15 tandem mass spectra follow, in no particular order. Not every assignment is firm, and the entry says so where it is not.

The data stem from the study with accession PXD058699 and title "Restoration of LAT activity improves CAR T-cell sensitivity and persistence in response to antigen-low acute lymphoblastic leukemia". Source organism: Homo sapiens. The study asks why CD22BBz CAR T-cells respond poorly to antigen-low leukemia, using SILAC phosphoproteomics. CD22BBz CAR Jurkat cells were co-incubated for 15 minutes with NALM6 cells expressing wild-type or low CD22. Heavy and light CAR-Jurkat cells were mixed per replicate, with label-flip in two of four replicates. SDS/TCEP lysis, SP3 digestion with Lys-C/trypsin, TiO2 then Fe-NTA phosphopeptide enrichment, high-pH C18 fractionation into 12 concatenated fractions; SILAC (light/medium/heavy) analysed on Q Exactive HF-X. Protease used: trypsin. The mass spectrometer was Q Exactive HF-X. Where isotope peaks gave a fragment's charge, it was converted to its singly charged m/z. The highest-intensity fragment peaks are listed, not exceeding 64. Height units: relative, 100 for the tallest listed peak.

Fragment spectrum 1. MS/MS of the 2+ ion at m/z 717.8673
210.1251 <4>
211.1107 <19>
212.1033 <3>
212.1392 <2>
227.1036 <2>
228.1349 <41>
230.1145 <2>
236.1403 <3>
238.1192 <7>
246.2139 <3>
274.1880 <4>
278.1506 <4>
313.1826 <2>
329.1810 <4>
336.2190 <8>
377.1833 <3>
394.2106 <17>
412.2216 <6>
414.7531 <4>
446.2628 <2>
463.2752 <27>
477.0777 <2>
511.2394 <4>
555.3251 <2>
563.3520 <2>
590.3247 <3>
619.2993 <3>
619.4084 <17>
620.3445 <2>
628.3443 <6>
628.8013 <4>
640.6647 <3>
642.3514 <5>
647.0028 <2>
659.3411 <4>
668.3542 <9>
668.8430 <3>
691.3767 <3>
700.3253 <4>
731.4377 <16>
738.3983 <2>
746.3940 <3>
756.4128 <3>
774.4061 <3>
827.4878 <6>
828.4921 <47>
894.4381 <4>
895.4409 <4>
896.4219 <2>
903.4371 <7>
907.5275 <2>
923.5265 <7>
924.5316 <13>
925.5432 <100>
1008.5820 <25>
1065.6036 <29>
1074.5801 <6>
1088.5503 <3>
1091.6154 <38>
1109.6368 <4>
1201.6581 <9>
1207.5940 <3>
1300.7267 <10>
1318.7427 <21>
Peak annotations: y3 +GQK(+4) = 336.2190, y5 +VQ = 563.3520, y7 +PA = 731.4377, y8 +P = 828.4921, y8++ = 414.7531, y9 +P = 925.5432, y9++ = 463.2752, y11 +TT(ph) = 1207.5940, b2 +VQ = 228.1349, b3 +T = 329.1810, y10-H3PO4 = 1008.5820, y10-H2O = 1088.5503, y11-H3PO4 = 1109.6368, b2-H2O = 210.1251, b2-NH3 = 211.1107, b4-H3PO4 = 412.2216, int(QT-H2O) = 212.1033, int(QT) = 230.1145
Top candidate: VQTT(ph)PPPAVQGQK(+4) - 99%
Modifications: phosphorylation on T4 and a SILAC label on K13; Theoretical neutral mass: 1433.7218 Da; Explained intensity: 52%; Bond coverage: 7 of 12; Taxon: Homo sapiens

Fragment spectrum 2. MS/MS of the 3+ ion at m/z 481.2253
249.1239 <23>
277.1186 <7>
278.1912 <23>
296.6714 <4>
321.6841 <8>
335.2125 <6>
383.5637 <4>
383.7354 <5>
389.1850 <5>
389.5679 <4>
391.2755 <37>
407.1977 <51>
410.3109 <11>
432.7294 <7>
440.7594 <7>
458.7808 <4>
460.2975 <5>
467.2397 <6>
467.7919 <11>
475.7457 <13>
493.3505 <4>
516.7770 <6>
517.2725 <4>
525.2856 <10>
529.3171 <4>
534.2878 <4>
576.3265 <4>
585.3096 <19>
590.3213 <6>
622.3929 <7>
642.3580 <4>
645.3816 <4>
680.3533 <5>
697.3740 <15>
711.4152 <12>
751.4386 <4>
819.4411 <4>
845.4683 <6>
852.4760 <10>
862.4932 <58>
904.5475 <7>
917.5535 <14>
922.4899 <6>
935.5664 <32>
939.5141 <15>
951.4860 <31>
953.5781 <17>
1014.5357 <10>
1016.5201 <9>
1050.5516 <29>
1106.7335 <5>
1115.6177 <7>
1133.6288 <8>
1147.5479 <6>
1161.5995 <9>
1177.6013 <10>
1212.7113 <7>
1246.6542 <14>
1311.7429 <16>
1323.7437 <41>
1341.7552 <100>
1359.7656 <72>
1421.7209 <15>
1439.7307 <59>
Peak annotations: y3 +PR(+6)K(+4) = 410.3109, y9+++ = 389.1850, b2 +FE = 277.1186, y4-H3PO4 = 493.3505, y5-H3PO4 = 622.3929, y6-H3PO4 = 751.4386, y7-H3PO4 = 852.4760, y8-H3PO4 = 939.5141, y9-H2O = 1147.5479, y9-H3PO4++ = 534.2878, a2 = 249.1239
Top candidate: FEQSTEET(ph)PR(+6)K(+4) - 85% / something else - 15%
Modifications: phosphorylation on T8, a heavy SILAC label on R10 and a SILAC label on K11; Theoretical neutral mass: 1440.6531 Da; Explained intensity: 10%; Bond coverage: 2 of 10; Taxon: Homo sapiens

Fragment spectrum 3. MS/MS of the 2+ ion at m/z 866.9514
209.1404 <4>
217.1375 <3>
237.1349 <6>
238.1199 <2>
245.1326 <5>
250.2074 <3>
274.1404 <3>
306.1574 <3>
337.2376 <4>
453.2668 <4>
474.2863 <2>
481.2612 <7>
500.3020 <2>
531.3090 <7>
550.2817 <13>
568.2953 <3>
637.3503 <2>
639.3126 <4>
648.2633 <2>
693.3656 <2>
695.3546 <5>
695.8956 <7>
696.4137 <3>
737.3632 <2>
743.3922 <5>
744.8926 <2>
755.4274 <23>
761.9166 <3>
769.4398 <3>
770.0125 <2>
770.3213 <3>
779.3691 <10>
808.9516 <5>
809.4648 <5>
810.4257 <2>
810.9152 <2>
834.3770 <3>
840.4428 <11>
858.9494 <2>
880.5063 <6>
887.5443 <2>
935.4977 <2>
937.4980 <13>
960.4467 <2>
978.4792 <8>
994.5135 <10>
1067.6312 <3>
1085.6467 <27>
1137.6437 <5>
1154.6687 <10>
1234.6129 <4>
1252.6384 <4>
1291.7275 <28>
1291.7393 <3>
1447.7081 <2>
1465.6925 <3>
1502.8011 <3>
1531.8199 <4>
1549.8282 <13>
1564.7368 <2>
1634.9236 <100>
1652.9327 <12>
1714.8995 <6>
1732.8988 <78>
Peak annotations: y2 +VK(+4) = 250.2074, y3 +S = 337.2376, y4 +Y = 500.3020, y7 +PAS = 755.4274, y8 +K(+4) = 887.5443, y10 +PT = 1085.6467, y11 +S(ph) = 1252.6384, y12++ +H = 695.3546, y13++ +V = 744.8926, b2 +IM = 245.1326, b4 +VH = 481.2612, b5 +S(ph) = 648.2633, b8 +PTK(+4) = 978.4792, y10-H2O = 1067.6312, y11-H3PO4 = 1154.6687, y12-H3PO4 = 1291.7275, y13-H3PO4++ = 695.8956, b5-H3PO4 = 550.2817, b8-H3PO4 = 880.5063, b13-H2O = 1465.6925, b13-H3PO4++ = 693.3656, b14-H2O = 1564.7368, a2 = 217.1375, a4 = 453.2668, precursor = 1732.8988
Top candidate: IMVHS(ph)PTK(+4)PASYSVK(+4) - 99%
Modifications: phosphorylation on S5, a SILAC label on K8 and a SILAC label on K15; Theoretical neutral mass: 1731.8871 Da; Explained intensity: 48%; Bond coverage: 9 of 14; Taxon: Homo sapiens

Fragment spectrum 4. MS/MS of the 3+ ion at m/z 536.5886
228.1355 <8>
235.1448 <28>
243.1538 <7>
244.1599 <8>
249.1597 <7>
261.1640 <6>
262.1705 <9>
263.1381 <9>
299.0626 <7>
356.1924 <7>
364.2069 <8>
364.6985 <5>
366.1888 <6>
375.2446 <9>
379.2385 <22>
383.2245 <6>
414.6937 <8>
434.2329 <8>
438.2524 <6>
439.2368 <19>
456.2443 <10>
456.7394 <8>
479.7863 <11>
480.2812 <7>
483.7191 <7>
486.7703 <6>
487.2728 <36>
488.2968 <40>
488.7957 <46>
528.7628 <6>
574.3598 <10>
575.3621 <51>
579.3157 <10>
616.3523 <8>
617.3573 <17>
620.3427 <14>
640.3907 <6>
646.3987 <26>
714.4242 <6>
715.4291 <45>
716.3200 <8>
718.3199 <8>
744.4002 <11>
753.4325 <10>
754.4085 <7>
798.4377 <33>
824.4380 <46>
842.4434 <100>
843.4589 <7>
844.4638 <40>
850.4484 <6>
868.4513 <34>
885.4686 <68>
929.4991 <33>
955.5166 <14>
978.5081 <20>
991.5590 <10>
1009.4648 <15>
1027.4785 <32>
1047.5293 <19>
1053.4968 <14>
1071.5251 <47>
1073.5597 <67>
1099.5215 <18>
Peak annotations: no assignments
Top candidate: not identified

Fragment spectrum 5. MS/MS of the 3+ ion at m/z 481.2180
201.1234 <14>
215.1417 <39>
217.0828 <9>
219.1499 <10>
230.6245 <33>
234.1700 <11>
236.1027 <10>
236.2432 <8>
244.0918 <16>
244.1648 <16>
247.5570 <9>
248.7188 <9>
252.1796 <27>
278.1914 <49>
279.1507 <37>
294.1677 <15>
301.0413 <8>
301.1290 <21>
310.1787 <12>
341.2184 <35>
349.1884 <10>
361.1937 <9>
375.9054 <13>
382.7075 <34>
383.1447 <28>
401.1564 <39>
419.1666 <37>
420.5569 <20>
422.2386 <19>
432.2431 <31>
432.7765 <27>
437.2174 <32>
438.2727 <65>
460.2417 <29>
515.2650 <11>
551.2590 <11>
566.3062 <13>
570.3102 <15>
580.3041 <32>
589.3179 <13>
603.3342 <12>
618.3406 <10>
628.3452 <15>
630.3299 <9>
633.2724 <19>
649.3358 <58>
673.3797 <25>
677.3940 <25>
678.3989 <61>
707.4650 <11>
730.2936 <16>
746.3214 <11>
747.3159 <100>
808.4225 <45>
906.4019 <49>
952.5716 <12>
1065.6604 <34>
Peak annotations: no assignments
Top candidate: unidentified

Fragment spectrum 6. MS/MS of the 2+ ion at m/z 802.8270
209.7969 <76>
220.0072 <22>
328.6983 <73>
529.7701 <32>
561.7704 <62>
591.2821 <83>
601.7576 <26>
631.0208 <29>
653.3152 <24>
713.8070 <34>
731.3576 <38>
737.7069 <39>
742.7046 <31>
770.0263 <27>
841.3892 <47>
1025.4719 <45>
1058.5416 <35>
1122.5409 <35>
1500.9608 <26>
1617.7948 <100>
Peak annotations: y7 = 841.3892, y9 +PS = 1025.4719, y10 +P = 1122.5409, y10++ = 561.7704, y10-CH4SO++ = 529.7701
Top candidate: NSNS(ph)PPSPSSM(ox)NQR(+6) - 45% / NS(ph)NSPPSPSSM(ox)NQR(+6) - 10% / something else - 45%
Localization is not certain.

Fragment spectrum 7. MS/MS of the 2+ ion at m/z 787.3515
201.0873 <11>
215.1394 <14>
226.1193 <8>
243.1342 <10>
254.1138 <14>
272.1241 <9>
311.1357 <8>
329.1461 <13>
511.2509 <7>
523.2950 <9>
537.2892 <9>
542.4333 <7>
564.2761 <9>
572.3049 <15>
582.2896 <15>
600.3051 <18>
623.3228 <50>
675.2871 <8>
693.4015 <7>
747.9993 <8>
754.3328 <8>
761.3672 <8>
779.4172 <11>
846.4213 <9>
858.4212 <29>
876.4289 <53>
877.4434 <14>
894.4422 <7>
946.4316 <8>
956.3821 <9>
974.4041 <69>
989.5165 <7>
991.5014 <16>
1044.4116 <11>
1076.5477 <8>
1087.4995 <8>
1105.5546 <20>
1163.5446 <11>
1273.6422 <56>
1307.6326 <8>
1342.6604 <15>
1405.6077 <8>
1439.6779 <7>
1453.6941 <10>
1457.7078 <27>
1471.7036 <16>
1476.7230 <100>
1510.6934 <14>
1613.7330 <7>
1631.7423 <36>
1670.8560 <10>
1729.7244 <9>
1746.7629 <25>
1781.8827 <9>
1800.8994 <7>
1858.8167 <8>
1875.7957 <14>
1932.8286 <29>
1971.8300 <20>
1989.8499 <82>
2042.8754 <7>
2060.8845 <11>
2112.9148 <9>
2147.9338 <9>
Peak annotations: y6 = 623.3228, y9 +PSS(ph) = 974.4041, y10 +L = 1087.4995, y14 = 1405.6077, b7 = 600.3051, y9-H3PO4 = 876.4289, y9-H2O = 956.3821, y10-H3PO4 = 989.5165, y11-H3PO4 = 1076.5477, y14-H3PO4 = 1307.6326, b7-H2O = 582.2896, a7 = 572.3049, int(PSGS) = 329.1461
Top candidate: APSGSSLPSS(ph)PGSNSR(+6) - 80% / APSGSSLPS(ph)SPGSNSR(+6) - 5%
Localization is not certain.
Taxon: Homo sapiens

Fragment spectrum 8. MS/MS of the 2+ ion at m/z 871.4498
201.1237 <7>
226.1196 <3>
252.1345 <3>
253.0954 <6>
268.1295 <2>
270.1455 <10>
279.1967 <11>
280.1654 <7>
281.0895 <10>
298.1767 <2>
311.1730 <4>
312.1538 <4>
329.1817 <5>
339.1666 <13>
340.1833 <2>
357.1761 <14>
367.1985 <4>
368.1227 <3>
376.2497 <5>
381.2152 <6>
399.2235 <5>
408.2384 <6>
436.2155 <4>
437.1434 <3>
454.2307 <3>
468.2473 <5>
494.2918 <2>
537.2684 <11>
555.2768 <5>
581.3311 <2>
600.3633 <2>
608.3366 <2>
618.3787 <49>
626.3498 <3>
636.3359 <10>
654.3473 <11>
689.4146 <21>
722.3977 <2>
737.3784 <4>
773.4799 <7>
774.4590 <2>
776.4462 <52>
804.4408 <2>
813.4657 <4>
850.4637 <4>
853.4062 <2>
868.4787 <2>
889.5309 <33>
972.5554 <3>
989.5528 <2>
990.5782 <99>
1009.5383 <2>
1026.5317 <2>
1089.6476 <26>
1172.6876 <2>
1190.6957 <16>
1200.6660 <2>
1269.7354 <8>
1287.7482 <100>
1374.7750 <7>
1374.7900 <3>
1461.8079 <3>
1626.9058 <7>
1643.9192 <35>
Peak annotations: y3 +GAK(+4) = 279.1967, y4 +E = 408.2384, y6 +PL = 618.3787, y7 +A = 689.4146, y8 +S = 776.4462, y9 +L = 889.5309, y10 +T = 990.5782, y11 +V = 1089.6476, y12 +T = 1190.6957, y13 +P = 1287.7482, y14 +S = 1374.7750, y15 +S = 1461.8079, b2 +S(ph)L = 281.0895, b3 +S = 368.1227, y6-H2O = 600.3633, y12-H2O = 1172.6876, y13-H2O = 1269.7354, y15-H2O++ = 722.3977, b3-H3PO4 = 270.1455, b4-H3PO4 = 357.1761, b4-H2O = 437.1434, b5-H3PO4 = 454.2307, b6-H3PO4 = 555.2768, b7-H3PO4 = 654.3473, b9-H3PO4 = 868.4787, a2 = 253.0954, int(LS) = 201.1237, int(PTV-H2O) = 280.1654, int(PTV) = 298.1767, int(PTVT) = 399.2235, int(PLEGA) = 468.2473
Top candidate: S(ph)LSSPTVTLSAPLEGAK(+4) - 80% / SLS(ph)SPTVTLSAPLEGAK(+4) - 15%
Localization is not certain.
Taxon: Homo sapiens

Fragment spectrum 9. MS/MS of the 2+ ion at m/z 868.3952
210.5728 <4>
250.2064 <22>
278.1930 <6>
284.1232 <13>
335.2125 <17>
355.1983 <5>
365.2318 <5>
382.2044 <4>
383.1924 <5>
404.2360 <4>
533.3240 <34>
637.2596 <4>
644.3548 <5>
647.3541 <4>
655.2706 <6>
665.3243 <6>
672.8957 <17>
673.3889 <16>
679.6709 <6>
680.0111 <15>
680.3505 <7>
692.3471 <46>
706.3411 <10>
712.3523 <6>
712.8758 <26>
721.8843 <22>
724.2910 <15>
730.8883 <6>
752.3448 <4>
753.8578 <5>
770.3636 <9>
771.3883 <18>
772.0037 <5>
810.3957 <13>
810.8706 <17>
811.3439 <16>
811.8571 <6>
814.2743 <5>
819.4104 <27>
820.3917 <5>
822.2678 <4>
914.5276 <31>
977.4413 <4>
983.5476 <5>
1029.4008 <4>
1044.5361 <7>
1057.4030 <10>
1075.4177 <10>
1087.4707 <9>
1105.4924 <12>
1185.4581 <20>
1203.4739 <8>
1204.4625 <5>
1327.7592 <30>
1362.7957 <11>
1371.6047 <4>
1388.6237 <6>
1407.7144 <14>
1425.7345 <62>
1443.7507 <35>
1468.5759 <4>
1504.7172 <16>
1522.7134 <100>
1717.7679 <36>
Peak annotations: y2 +VK(+4) = 250.2064, y3 +D = 365.2318, y5 +PA = 533.3240, y9 = 914.5276, b6 = 655.2706, b7 +S(ph) = 822.2678, b10 +PGV = 1075.4177, b11 +Q = 1203.4739, y6-NH3 = 644.3548, y10-H3PO4 = 983.5476, y14-H3PO4 = 1407.7144, b6-H2O = 637.2596, b7-H3PO4 = 724.2910, b10-H3PO4 = 977.4413, b10-H2O = 1057.4030, b11-H3PO4 = 1105.4924, b11-H2O = 1185.4581, b14-H3PO4 = 1388.6237, b14-H2O = 1468.5759, precursor-H3PO4++ = 819.4104, int(PAD) = 284.1232, int(PADV) = 383.1924
Top candidate: ETGTEHS(ph)PGVQPADVK(+4) - 90%
Modifications: phosphorylation on S7 and a SILAC label on K16; Theoretical neutral mass: 1734.7764 Da; Explained intensity: 29%; Bond coverage: 6 of 15; Taxon: Homo sapiens

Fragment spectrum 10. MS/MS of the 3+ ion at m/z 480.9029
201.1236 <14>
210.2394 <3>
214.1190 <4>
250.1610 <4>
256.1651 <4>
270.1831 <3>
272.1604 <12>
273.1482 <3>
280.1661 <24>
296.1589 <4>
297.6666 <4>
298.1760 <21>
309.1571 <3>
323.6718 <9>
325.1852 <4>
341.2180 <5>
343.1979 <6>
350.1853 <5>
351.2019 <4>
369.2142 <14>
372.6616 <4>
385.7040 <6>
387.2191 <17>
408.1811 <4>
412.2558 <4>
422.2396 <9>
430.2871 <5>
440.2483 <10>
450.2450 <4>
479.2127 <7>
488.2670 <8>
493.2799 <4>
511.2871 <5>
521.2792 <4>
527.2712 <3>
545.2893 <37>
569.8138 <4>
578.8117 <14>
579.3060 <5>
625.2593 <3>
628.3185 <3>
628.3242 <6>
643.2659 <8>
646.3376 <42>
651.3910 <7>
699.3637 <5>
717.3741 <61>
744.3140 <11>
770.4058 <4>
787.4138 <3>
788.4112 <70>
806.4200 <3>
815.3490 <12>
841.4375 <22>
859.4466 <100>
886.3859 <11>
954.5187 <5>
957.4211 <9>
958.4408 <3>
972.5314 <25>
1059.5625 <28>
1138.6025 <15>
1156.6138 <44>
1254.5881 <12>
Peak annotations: y5 = 643.2659, y6 +T = 744.3140, y6++ = 372.6616, y7 +A = 815.3490, y7++ = 408.1811, y8 +A = 886.3859, y9 +A = 957.4211, y9++ = 479.2127, y12 +PSI = 1254.5881, y2-H3PO4 = 250.1610, y3-H3PO4 = 387.2191, y4-H3PO4 = 488.2670, y5-H3PO4 = 545.2893, y5-H2O = 625.2593, y5-H3PO4++ = 273.1482, y6-H3PO4 = 646.3376, y6-H3PO4++ = 323.6718, y7-H3PO4 = 717.3741, y8-H3PO4 = 788.4112, y9-H3PO4 = 859.4466, y10-H3PO4 = 972.5314, y11-H3PO4 = 1059.5625, y12-H3PO4 = 1156.6138, y12-H3PO4++ = 578.8117, a3 = 256.1651, int(SI) = 201.1236, int(AAA) = 214.1190, int(SIA) = 272.1604, int(PSI-H2O) = 280.1661, int(PSI) = 298.1760, int(SIAA) = 343.1979, int(PSIA) = 369.2142, int(PSIAA) = 440.2483, int(PSIAAA) = 511.2871
Top candidate: SVPSIAAATGTHS(ph)R(+6) - 95%
Modifications: phosphorylation on S13 and a heavy SILAC label on R14; Theoretical neutral mass: 1439.6865 Da; Explained intensity: 80%; Bond coverage: 6 of 13; Taxon: Homo sapiens

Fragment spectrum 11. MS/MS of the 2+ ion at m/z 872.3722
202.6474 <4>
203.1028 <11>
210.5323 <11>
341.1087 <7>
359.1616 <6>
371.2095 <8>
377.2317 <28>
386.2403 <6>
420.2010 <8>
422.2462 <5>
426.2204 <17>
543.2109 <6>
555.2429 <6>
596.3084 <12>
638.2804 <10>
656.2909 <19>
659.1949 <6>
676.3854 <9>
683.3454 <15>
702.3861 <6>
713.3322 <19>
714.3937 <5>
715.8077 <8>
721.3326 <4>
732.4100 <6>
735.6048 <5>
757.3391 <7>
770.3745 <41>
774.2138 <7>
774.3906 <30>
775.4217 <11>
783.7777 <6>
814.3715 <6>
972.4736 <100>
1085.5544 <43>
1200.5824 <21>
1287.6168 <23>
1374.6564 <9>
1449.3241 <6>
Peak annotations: y4 = 422.2462, y6 +SS = 596.3084, y7 +S = 683.3454, y8 +S = 770.3745, y10 +TT = 972.4736, y11 +L = 1085.5544, y12 +D = 1200.5824, y13 +S = 1287.6168, y14 +S = 1374.6564, b2 +TT = 203.1028, b6 = 659.1949, b4-H3PO4 = 359.1616
Top candidate: TTS(ph)SSDLTTSSSSSGPR(+6) - 65% / TTSS(ph)SDLTTSSSSSGPR(+6) - 20% / T(ph)TSSSDLTTSSSSSGPR(+6) - 5% / TT(ph)SSSDLTTSSSSSGPR(+6) - 5%
Localization is not certain.
Taxon: Homo sapiens

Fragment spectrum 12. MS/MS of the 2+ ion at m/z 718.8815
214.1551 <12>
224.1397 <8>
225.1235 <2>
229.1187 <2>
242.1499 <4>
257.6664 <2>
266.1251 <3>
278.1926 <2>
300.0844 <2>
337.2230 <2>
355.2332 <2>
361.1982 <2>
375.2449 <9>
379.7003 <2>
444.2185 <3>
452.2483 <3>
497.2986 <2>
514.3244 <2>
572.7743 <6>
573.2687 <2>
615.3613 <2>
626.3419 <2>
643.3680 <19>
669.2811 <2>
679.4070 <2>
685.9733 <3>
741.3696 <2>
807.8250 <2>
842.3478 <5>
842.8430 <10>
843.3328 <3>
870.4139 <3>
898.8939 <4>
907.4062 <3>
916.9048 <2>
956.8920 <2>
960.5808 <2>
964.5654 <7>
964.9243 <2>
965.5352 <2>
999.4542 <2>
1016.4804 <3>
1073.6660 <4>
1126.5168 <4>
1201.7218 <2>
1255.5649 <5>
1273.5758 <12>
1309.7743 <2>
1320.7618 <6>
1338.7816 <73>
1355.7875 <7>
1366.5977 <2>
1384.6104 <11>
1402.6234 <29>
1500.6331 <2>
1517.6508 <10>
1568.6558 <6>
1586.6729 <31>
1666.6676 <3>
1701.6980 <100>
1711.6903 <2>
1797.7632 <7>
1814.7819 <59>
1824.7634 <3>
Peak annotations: y2 +PR(+6) = 278.1926, y3 +P = 375.2449, b2 +HQ = 266.1251, y9-H3PO4 = 960.5808, y10-H3PO4 = 1073.6660, y11-H3PO4 = 1201.7218, b3-H2O = 361.1982
Top candidate: HQLGPSLR(+6)S(ph)PPR(+6) - 70% / HQLGPS(ph)LR(+6)SPPR(+6) - 15% / something else - 15%
Localization is not certain.
Taxon: Homo sapiens

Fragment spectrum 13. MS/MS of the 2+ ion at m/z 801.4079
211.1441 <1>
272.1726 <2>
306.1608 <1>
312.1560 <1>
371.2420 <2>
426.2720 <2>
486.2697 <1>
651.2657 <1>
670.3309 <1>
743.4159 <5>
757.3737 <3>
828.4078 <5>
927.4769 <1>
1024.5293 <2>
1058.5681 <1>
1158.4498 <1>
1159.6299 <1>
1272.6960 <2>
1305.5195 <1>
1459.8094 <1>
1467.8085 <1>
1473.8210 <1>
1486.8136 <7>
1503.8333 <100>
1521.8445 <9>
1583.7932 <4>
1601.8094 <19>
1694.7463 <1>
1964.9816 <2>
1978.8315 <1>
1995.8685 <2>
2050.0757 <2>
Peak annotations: y8++ = 486.2697, y9 +S = 1058.5681, y11 +LT = 1272.6960, precursor = 1601.8094
Top candidate: R(+6)S(ph)LTSSLENIFSR(+6) - 50% / R(+6)SLT(ph)SSLENIFSR(+6) - 5% / something else - 45%
Localization is not certain.

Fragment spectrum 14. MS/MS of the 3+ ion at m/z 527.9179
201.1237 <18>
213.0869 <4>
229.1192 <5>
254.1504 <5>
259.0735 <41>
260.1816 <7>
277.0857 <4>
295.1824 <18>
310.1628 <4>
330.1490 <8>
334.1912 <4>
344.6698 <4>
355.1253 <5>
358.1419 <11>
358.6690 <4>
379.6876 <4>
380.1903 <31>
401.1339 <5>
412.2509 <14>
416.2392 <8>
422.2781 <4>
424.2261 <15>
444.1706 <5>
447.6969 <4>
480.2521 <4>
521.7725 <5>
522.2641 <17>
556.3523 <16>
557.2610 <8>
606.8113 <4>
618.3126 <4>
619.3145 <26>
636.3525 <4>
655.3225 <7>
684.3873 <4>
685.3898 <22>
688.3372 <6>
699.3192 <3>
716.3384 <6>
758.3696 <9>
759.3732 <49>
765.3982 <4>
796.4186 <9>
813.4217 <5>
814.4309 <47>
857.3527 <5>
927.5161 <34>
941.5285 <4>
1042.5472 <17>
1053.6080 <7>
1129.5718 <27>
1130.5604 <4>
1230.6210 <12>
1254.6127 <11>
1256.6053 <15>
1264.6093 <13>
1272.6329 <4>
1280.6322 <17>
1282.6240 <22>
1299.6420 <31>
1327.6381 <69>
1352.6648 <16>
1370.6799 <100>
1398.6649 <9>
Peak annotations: y2 +NR(+6) = 295.1824, y3 +E = 424.2261, y4 +K(+4) = 556.3523, y5 +E = 685.3898, y6 +E = 814.4309, y7 +I = 927.5161, y8 +D = 1042.5472, y8++ = 521.7725, y9 +S = 1129.5718, y10 +T = 1230.6210, y11++ +S(ph) = 699.3192, y5-H2O++ = 334.1912, y6-H2O = 796.4186, y10-H2O++ = 606.8113, y11-H3PO4 = 1299.6420, y12-H3PO4 = 1370.6799, b3-H3PO4 = 254.1504, b6-H3PO4 = 557.2610, int(DI-CO) = 201.1237, int(DI) = 229.1192
Top candidate: LAS(ph)TSDIEEK(+4)ENR(+6) - 75% / LAST(ph)SDIEEK(+4)ENR(+6) - 20%
Localization is not certain.
Taxon: Homo sapiens

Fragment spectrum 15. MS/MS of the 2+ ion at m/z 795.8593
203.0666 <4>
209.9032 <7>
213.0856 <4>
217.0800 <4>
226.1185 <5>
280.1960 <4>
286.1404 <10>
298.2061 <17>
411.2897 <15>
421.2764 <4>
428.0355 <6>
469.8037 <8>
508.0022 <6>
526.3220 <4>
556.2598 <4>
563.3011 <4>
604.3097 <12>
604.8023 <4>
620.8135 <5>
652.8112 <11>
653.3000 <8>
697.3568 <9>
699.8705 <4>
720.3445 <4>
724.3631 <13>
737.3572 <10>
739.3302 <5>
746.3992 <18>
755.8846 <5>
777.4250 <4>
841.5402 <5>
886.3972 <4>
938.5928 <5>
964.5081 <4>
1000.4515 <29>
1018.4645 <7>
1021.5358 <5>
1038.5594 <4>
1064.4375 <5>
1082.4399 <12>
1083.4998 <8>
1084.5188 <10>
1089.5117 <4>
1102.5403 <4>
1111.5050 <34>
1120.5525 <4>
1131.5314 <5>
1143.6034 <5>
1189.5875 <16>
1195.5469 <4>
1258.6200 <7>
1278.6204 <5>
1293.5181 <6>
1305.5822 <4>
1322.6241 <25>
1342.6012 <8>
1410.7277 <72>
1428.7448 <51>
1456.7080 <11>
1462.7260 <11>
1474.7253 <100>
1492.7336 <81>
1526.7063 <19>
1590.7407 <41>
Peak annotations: y2 +FK(+4) = 298.2061, y3 +L = 411.2897, y4 +D = 526.3220, y7 +M(ox)R(+6)E = 964.5081, y8 +S(ph) = 1131.5314, y10 +SS = 1305.5822, y10++ = 653.3000, b3 +AVD = 286.1404, b11 = 1293.5181, y2-H2O = 280.1960, y9-H3PO4 = 1120.5525, y10-H3PO4++ = 604.3097, y11-H3PO4 = 1322.6241, b10-H3PO4 = 1082.4399, b11-H3PO4 = 1195.5469, b12-H3PO4 = 1342.6012
Top candidate: AVDSSS(ph)M(ox)R(+6)EDLFK(+4) - 70% / AVDS(ph)SSM(ox)R(+6)EDLFK(+4) - 20% / AVDSS(ph)SM(ox)R(+6)EDLFK(+4) - 10%
Localization is not certain.
Taxon: Homo sapiens